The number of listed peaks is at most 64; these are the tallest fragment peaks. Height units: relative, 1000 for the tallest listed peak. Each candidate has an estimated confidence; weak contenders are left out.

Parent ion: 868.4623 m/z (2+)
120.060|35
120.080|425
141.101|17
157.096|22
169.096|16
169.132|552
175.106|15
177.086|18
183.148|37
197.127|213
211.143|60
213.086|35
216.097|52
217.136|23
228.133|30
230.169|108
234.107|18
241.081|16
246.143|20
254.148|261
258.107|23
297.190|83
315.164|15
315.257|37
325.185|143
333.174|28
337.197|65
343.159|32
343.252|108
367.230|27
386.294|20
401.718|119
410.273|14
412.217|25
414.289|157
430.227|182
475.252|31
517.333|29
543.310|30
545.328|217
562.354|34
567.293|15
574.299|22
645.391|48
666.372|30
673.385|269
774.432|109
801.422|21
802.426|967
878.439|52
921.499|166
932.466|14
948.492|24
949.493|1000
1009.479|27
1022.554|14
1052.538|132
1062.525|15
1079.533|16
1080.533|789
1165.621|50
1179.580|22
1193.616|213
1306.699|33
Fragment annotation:
177.086  y2
234.107  y3
333.174  y4
430.227  y5
543.310  y6
343.252  b1
414.289  b2
545.328  b3
673.385  b4
802.426  b5
949.493  b6
1080.533  b7
1193.616  b8
1306.699  b9
216.097  y3-H2O
315.164  y4-H2O
412.217  y5-H2O
932.466  b6-NH3
1062.525  b7-H2O
315.257  a1
386.294  a2
517.333  a3
645.391  a4
774.432  a5
921.499  a6
1052.538  a7
1165.621  a8
157.096  internal VG
169.132  internal PV-CO
183.148  internal LP-CO
197.127  internal PV
211.143  internal LP
228.133  internal VGA
254.148  internal PVG
258.107  internal QE
325.185  internal PVGA
367.230  internal LPVG
120.080  immonium F
230.169  cleaved tag
Candidate: (tmt)-LAMQEFMILPVGAS
Chance of being right: 99%
Close rivals: none found
Modifications: a TMT 6/10/11-plex tag on the N-terminus | Molecular formula: C76[13C]4H131N16[15N]O21S2 | Calculated mass: 1734.9251 Da | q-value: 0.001 | Measured neutral mass: 1734.910 Da | Peptide ends: one end was not made by the enzyme | Order not fixed by the main ion series: A13-S14

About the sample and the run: The peptides result from digestion with trypsin. Fragmentation: HCD.